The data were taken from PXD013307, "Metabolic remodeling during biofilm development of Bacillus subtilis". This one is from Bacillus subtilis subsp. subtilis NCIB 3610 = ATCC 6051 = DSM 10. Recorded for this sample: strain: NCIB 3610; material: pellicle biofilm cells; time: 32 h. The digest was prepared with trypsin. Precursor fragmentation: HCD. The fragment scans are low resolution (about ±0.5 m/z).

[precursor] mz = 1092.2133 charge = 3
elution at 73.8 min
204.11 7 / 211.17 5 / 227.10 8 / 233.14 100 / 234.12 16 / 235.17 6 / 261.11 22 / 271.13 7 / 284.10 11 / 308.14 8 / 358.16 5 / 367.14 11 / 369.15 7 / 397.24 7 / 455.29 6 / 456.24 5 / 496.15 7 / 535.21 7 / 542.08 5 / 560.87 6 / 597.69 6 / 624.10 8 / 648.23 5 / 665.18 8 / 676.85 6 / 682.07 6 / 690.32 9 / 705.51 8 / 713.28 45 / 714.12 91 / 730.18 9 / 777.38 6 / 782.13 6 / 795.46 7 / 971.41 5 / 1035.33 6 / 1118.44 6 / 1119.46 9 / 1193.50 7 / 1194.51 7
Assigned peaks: [(204.11, "y2"), (233.14, "a2"), (261.11, "b2"), (358.16, "b3"), (367.14, "y3"), (369.15, "y6++"), (496.15, "y4"), (624.10, "y5"), (665.18, "y11++"), (713.28, "y12++"), (971.41, "y8"), (1118.44, "y9")]
Putative peptide: M[Oxidation]LPEGLSAEIDHGSWPIPPIFSFLQEYGK (fairly high, 90%)
Modifications: oxidation on M1; Elemental formula: C153H224N34O44S; Theoretical neutral mass: 3273.6056 Da; Precursor mass error: +3.8 ppm; Explained intensity: 45%; Species: Bacillus subtilis